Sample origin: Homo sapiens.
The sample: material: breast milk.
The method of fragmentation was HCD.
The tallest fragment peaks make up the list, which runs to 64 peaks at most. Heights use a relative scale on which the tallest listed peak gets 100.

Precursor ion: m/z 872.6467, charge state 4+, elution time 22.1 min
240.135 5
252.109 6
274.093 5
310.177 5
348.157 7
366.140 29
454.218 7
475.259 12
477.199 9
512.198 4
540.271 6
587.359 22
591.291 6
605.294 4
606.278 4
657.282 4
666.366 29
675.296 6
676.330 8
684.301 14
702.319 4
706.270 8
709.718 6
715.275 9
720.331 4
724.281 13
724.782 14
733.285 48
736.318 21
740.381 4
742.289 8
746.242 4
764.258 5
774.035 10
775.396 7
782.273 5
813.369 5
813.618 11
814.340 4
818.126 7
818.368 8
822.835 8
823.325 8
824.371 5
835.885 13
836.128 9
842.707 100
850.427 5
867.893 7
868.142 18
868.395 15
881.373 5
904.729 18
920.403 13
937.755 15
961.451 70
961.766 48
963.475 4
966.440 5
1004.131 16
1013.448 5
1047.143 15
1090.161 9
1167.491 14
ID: FAEEKAVADTRDQADGSRASVDSGSSEEQGGSSR picked at isotope +1, good
Chemical formula: C137H220N46O61 | Bonds covered: 12 of 33 | Source protein: Polymeric immunoglobulin receptor (PIGR, P01833) | Location: 605-638
Peak labels: 348.157 b3 | 477.199 b4 | 591.291 y6 | 605.294 b5 | 676.330 b6 | 702.319 y7-18 | 720.331 y7 | 774.035 b22^3 | 775.396 b7 | 842.707 y25^3 | 867.893 precursor-18^4 | 868.142 precursor-17^4 | 868.395 precursor-17^4+i | 904.729 y27^3 | 920.403 y19^2 | 937.755 y28^3 | 961.451 b9 | 1004.131 y30^3 | 1013.448 y21^2 | 1047.143 y31^3 | 1090.161 y32^3 | 1167.491 y12